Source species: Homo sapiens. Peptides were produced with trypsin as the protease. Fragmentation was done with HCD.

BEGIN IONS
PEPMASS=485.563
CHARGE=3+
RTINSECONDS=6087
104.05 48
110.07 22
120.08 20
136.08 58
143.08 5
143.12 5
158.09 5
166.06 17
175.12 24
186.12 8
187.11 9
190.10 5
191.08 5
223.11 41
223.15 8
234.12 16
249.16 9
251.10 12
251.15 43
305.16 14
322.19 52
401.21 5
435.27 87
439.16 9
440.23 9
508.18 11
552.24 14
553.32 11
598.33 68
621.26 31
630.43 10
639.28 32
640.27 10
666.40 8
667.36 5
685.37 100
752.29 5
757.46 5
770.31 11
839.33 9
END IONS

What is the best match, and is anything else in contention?
IHN[Deamidated]GESMSYLFR
Confidence: secure, 99%

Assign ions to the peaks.
y(1) = 175.12 | y(2) = 322.19 | y(3) = 435.27 | y(4) = 598.33 | y(5) = 685.37 | b(2) = 251.15 | b(5) = 552.24 | b(6) = 639.28 | b(7) = 770.31 | y(1)-NH3 = 158.09 | y(2)-NH3 = 305.16 | y(5)-H2O = 667.36 | b(6)-H2O = 621.26 | b(8)-H2O = 839.33 | a(2) = 223.15 | internal SY-CO = 223.11 | internal SY = 251.10 | internal HN[Deamidated]GE = 439.16 | imm(M) = 104.05 | imm(H) = 110.07 | imm(F) = 120.08 | imm(Y) = 136.08